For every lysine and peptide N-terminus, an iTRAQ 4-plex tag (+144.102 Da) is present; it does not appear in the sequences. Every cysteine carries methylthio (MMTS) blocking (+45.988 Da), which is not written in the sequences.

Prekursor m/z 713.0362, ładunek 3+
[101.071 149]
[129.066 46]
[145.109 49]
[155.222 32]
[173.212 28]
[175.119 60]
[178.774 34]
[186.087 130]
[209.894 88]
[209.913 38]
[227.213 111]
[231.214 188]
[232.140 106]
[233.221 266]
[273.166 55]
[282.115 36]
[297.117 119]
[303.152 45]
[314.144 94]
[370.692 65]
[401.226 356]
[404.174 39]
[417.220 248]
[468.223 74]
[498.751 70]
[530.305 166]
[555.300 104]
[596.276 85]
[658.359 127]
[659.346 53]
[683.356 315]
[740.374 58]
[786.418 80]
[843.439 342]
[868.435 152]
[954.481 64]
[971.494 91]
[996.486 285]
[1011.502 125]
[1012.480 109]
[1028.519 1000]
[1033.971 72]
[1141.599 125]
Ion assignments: [(175.119, "y1+"), (232.140, "y2+"), (417.220, "y4+"), (530.305, "y5+"), (658.359, "y6+"), (786.418, "y7+"), (843.439, "y8+"), (971.494, "y9+"), (1028.519, "y10+"), (1141.599, "y11+"), (273.166, "b1+"), (401.226, "b2+"), (555.300, "b4+"), (683.356, "b5+"), (740.374, "b6+"), (868.435, "b7+"), (996.486, "b8+"), (954.481, "y9-NH3+"), (1011.502, "y10-NH3+"), (186.087, "internal-GQ"), (314.144, "internal-QGQ"), (596.276, "internal-PGQGQQ"), (101.071, "immonium Q"), (145.109, "whole tag")]
ID: QQPGQGQQIGQGQQLGQGR
Probability correct: 99%
Theoretical neutral mass: 2136.0906 Da | Share of listed intensity explained: 74% | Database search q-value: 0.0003 | Neutral mass: 2136.087 Da | Stretches of unproven order: P3-G4, G16-Q17

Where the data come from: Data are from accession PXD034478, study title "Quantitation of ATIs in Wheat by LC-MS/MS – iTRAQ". Species listed for the study: Triticum aestivum and Triticum turgidum subsp. durum. Amylase/trypsin inhibitors (ATIs) were silenced in common wheat (Bobwhite, by RNAi) and durum wheat (Svevo, by CRISPR-Cas9 editing), and controls and silenced lines were compared by several LC-MS/MS quantitation approaches. In this iTRAQ dataset each durum or common wheat repetition combined the control cultivar (two channels) and one silenced line (two channels) in a 4-plex, fractionated into 12 high-pH fractions. Sample details: material: wholemeal flour (grain); extract: total extractable protein (50% 1-propanol, Tris-HCl, DTT), tryptic peptides; itraq mix: control cultivar (114, 116) and ATI-silenced line (115, 117). The proteins underwent trypsin digestion. Which instrument? Q Exactive HF.